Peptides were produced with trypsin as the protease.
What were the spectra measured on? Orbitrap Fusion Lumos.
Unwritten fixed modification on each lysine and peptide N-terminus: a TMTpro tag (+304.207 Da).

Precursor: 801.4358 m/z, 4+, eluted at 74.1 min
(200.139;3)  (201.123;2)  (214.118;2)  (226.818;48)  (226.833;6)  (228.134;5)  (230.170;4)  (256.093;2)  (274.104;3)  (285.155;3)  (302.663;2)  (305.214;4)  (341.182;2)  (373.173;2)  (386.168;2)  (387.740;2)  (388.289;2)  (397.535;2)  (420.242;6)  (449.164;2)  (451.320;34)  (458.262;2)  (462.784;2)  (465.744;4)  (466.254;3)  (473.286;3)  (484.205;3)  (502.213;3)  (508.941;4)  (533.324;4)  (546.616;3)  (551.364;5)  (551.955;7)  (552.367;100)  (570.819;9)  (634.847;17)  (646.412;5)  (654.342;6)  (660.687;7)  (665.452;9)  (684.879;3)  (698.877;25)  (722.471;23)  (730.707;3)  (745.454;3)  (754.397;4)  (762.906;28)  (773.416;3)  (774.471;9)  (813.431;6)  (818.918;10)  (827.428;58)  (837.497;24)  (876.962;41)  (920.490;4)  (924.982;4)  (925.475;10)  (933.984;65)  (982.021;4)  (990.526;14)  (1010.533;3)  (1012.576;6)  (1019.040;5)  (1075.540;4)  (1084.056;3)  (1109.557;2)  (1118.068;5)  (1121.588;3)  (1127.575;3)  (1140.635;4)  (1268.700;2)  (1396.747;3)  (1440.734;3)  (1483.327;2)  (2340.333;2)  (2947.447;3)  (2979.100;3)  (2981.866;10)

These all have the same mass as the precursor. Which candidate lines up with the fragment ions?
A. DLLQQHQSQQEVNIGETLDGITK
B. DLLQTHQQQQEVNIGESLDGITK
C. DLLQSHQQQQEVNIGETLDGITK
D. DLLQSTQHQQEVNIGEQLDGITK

B
Matched b and y ions: 9 for A, 22 for B, 9 for C and 9 for D.

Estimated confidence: 0.99
Fragment ions: {"int(NI-CO)": 200.139, "int(SL)": 201.123, "int(VN)": 214.118, "int(NI)": 228.134, "int(GES-H2O)": 256.093, "int(GES)": 274.104, "int(NIG)": 285.155, "tag ion": 305.214, "int(SLDG)": 373.173, "int(QQE)": 386.168, "b(1)": 420.242, "y(1)": 451.320, "b(2)": 533.324, "y(2)": 552.367, "b(7)²⁺": 570.819, "b(8)²⁺": 634.847, "b(3)": 646.412, "y(3)": 665.452, "b(9)²⁺": 698.877, "y(4)": 722.471, "b(10)-NH3²⁺": 754.397, "b(10)²⁺": 762.906, "b(4)": 774.471, "b(11)-NH3²⁺": 818.918, "b(11)²⁺": 827.428, "y(5)": 837.497, "b(12)²⁺": 876.962, "b(13)-H2O²⁺": 924.982, "b(13)-NH3²⁺": 925.475, "b(13)²⁺": 933.984, "b(14)-NH3²⁺": 982.021, "b(14)²⁺": 990.526, "b(15)-NH3²⁺": 1010.533, "b(6)": 1012.576, "b(15)²⁺": 1019.040, "b(17)-H2O²⁺": 1118.068, "b(7)": 1140.635, "b(8)": 1268.700, "b(9)": 1396.747}